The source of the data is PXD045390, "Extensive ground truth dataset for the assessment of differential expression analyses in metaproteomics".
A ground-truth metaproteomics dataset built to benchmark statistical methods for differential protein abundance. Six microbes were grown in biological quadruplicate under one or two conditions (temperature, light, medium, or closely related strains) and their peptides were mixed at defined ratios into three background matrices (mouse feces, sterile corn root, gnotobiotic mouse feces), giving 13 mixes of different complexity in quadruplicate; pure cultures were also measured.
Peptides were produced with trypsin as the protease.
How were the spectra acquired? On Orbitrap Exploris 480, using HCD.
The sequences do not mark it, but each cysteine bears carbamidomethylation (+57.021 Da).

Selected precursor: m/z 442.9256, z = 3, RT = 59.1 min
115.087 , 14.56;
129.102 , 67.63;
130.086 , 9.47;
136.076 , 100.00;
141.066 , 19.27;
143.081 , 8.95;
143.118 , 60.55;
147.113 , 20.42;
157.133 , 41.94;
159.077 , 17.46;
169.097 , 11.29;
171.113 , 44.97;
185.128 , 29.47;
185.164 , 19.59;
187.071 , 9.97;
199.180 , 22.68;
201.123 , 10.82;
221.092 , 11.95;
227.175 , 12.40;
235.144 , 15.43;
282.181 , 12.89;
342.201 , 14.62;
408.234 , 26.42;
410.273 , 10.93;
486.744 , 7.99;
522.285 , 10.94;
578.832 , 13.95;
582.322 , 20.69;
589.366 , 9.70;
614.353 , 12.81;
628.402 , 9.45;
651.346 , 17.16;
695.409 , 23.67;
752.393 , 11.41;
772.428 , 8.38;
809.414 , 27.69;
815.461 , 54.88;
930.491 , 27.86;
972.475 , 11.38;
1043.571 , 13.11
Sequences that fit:
1. VAILDPEKVNTK [99%]
Molecular formula: C59H103N15O19
Theoretical neutral mass: 1325.7555 Da
Precursor error: -0.4 ppm
Share of listed intensity explained: 46%
Bonds covered: 7 of 11
Neutral mass: 1325.755 Da
Peak assignments:
115.087 , 14.56 (?);
129.102 , 67.63 (y1-H2O);
130.086 , 9.47 (y1-NH3);
136.076 , 100.00 (?);
141.066 , 19.27 (?);
143.081 , 8.95 (?);
143.118 , 60.55 (a2);
147.113 , 20.42 (y1);
157.133 , 41.94 (?);
159.077 , 17.46 (?);
169.097 , 11.29 (?);
171.113 , 44.97 (b2);
185.128 , 29.47 (?);
185.164 , 19.59 (?);
187.071 , 9.97 (?);
199.180 , 22.68 (?);
201.123 , 10.82 (?);
221.092 , 11.95 (?);
227.175 , 12.40 (?);
235.144 , 15.43 (?);
282.181 , 12.89 (?);
342.201 , 14.62 (internal-ILD);
408.234 , 26.42 (y7²⁺);
410.273 , 10.93 (?);
486.744 , 7.99 (?);
522.285 , 10.94 (y9²⁺);
578.832 , 13.95 (y10²⁺);
582.322 , 20.69 (b11-NH3²⁺);
589.366 , 9.70 (y5);
614.353 , 12.81 (y11²⁺);
628.402 , 9.45 (?);
651.346 , 17.16 (?);
695.409 , 23.67 (?);
752.393 , 11.41 (?);
772.428 , 8.38 (?);
809.414 , 27.69 (?);
815.461 , 54.88 (y7);
930.491 , 27.86 (y8);
972.475 , 11.38 (?);
1043.571 , 13.11 (y9)